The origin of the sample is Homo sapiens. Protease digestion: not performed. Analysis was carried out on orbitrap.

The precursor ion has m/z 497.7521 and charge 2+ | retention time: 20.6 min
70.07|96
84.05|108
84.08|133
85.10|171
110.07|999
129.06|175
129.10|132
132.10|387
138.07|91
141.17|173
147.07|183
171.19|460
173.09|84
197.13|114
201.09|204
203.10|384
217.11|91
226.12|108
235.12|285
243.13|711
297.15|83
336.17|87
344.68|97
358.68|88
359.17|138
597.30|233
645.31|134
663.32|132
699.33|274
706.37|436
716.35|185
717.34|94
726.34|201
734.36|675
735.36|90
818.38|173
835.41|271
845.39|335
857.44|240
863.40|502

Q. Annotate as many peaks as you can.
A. 110.07 H immonium; 243.13 y2-H2O; 734.36 b7; 863.40 b8; 706.37 a7; 132.10 y1; 845.39 b8-H2O; 235.12 b2; 835.41 a8; 857.44 y8; 597.30 int PKGNEA; 201.09 int EA; 716.35 b7-H2O; 359.17 b7-NH3++; 645.31 b6-H2O; 84.08 K-NH3 immonium; 663.32 b6; 84.05 E-H2O immonium; 70.07 P immonium; 717.34 b7-NH3; 358.68 b7-H2O++; 173.09 int EA-CO

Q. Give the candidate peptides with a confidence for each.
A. HPKGNEAEL [0.95]

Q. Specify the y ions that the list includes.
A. y1 and y8.

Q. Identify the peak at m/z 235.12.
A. That's b2 at m/z 235.12, in other words the first 2 residues (HP), charge 1+.